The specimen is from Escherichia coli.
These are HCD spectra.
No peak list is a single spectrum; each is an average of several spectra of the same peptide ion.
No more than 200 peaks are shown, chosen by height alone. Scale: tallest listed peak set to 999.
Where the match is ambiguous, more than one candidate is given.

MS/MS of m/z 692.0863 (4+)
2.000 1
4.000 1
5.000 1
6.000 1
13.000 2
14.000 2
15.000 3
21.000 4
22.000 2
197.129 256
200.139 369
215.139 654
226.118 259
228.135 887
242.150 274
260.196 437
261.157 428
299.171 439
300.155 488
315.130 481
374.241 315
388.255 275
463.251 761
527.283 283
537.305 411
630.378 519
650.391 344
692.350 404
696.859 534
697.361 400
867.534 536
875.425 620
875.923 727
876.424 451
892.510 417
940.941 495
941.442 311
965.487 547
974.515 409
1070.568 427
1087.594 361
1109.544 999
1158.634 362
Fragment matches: y2 at 260.196, y3 at 388.255, y5 at 630.378, y8 at 965.487, y12 2+ at 696.859, y15 2+ at 875.425, y16 2+ at 940.941, b4 at 315.130, b6 at 527.283, int GEI at 300.155, y12 2+ isotope at 697.361, y15 2+ isotope at 875.923, y15 2+ 2nd isotope at 876.424, y16 2+ isotope at 941.442
Sequence: GAGEIVLNMMNQDGVRN[Deamidated]GYDLEQLK
Confidence: fairly confident, 90%
PTMs: deamidation on N17
Backbone bonds with an ion: 9 of 24
Protein: Imidazole glycerol phosphate synthase subunit HisF (hisF, P60664)
Species: Escherichia coli
Stretches of unproven order: G1-E4, I5-V6, L7-M9, N11-D13, G14-N17, G18-D20, L21-E22, L24-K25